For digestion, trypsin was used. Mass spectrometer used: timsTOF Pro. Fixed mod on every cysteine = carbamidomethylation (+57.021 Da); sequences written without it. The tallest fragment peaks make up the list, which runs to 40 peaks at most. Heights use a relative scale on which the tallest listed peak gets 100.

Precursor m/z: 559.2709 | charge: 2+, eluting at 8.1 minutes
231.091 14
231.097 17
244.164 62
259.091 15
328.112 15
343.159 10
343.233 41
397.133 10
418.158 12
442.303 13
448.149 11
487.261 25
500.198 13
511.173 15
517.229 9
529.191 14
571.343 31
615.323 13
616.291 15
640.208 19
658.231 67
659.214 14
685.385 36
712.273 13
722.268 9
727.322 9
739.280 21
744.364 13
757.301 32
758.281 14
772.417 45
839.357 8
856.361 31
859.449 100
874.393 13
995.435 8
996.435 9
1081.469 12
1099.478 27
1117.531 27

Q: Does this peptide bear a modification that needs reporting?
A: No modification to report.

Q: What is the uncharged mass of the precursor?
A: Applying (m/z − 1.00728) × 2 yields 1116.527 Da.

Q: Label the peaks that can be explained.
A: {"a2": 231.10, "y2": 244.16, "b2": 259.09, "b3-H2O": 328.11, "int NEV": 343.16, "y3": 343.23, "int ESSN": 418.16, "y4": 442.30, "b5-H2O": 529.19, "y5": 571.34, "b6-H2O": 658.23, "b6-NH3": 659.21, "y6": 685.39, "b7-H2O": 757.30, "b7-NH3": 758.28, "y7": 772.42, "b8-H2O": 856.36, "y8": 859.45, "parent": 1117.53}

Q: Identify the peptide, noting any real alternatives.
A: EESSNEVVPK (prob. 99%)

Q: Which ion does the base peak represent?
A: The peak at m/z 859.449 is y8: the last 8 residues (SSNEVVPK), charge 1+.

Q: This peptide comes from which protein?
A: FACT complex subunit POB3 (POB3, Q04636), residues 192 to 201.